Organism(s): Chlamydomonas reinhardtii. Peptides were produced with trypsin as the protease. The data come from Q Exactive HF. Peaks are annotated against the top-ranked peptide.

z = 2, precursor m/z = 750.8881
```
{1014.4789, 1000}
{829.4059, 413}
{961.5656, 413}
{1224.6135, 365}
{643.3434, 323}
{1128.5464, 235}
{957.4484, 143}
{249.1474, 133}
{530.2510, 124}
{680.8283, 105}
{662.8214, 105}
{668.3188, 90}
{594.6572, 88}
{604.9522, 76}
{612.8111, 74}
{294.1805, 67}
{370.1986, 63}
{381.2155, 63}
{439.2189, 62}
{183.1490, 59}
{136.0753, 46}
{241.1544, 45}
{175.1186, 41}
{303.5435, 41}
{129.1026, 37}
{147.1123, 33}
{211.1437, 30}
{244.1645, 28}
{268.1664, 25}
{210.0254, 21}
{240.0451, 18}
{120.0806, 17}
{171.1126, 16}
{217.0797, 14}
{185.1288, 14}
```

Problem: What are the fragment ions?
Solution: 175.1186: y1 +R, 530.2510: y4 +PEE, 643.3434: y5 +L, 829.4059: y7 +AD, 957.4484: y8 +Q, 1014.4789: y9 +G, 1224.6135: y11 +PL, 612.8111: y11^2, 171.1126: int(LG), 183.1490: int(PL-CO), 211.1437: int(PL), 268.1664: int(PLG), 136.0753: immonium Y

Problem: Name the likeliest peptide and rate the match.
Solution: LYPLGQADLPEER - 99%